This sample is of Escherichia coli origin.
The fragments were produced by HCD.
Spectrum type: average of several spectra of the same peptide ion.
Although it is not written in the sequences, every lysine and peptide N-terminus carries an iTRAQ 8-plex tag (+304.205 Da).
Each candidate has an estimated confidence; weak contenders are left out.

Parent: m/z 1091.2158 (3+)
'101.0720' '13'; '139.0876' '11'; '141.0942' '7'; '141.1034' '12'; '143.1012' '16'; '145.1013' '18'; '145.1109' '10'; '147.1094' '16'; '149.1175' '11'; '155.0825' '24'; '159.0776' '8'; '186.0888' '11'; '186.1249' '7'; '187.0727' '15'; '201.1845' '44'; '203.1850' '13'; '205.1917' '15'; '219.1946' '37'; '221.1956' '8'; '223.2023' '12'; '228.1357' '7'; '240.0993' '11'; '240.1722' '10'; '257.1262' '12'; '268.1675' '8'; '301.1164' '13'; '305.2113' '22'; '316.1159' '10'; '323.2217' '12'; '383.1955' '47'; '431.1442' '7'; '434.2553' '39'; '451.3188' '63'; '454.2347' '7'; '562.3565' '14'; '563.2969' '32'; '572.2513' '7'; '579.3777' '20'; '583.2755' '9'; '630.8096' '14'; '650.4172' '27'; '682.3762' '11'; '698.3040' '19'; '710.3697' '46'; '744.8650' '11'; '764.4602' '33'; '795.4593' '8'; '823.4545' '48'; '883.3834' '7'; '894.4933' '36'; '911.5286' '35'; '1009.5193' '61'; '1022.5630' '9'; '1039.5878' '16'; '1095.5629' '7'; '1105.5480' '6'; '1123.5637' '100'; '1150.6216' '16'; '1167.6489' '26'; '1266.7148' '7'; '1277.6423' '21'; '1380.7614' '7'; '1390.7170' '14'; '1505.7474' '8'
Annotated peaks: 451.3188 (y1); 579.3777 (y2); 650.4172 (y3); 764.4602 (y4); 911.5286 (y5); 1039.5878 (y6); 1167.6489 (y7); 1266.7148 (y8); 1380.7614 (y9); 434.2553 (b1); 563.2969 (b2); 710.3697 (b3); 823.4545 (b4); 894.4933 (b5); 1009.5193 (b6); 1123.5637 (b7); 1277.6423 (b9); 1390.7170 (b10); 1505.7474 (b11); 562.3565 (y2-NH3); 1022.5630 (y6-NH3); 1150.6216 (y7-NH3); 1105.5480 (b7-H2O); 682.3762 (a3); 795.4593 (a4); 1095.5629 (a7); 155.0825 (int(PG)); 159.0776 (int(AD-CO)); 186.0888 (int(AN)); 187.0727 (int(AD)); 228.1357 (int(VQ)); 257.1262 (int(QQ)); 268.1675 (int(PGI)); 301.1164 (int(ADN)); 316.1159 (int(DAE)); 383.1955 (int(PGID)); 431.1442 (int(DAED)); 454.2347 (int(PGIDA)); 583.2755 (int(PGIDAE)); 101.0720 (imm. Q); 305.2113 (whole tag)
Leading candidate: EEFLADNPGIDAEDANVQQFNAQK 0.99
Molecular formula: C128[13C]14H219N37[15N]2O49
Bonds covered: 19 of 23
Taxon: Escherichia coli
Residues whose order the peaks leave open: P8-G9, A12-A15